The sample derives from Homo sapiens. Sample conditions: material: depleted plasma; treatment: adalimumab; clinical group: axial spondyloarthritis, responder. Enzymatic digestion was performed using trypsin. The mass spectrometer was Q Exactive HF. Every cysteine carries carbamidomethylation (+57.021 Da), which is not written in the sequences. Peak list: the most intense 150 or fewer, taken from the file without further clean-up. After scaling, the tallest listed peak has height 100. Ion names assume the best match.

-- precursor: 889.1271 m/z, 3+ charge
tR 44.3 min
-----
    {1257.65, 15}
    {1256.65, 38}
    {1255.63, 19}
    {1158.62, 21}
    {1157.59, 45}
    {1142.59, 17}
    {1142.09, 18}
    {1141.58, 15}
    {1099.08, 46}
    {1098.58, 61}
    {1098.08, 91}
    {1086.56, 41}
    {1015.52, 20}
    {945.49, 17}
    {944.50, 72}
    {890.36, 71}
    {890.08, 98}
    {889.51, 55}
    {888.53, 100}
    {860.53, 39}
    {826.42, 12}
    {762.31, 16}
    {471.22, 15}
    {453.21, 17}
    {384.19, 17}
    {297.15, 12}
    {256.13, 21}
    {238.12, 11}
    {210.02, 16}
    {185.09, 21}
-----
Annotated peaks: y8 at 944.50, y9 +A at 1015.52, y10 +A at 1086.56, y11 +A at 1157.59, y12 +V at 1256.65, y21(2+) at 1098.08, y22(2+) +S at 1141.58, b2 +SP at 185.09, b3 +A at 256.13, b4 +Q at 384.19, b5 +S at 471.22, b3-18 at 238.12, b5-18 at 453.21, int. PAQ at 297.15, y21(2+)+i at 1098.58, y21(2+)+2i at 1099.08, y12+i at 1257.65
Sequences that fit:
#1 SPAQSPPASHAHLQVAAAPQSLCALR (fairly confident, 90%)
Molecular formula: C114H185N37O35S | Calculated mass: 2664.3555 Da | Precursor error: +1.5 ppm | Backbone bonds with an ion: 9 of 25 | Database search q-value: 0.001 | Organism: Homo sapiens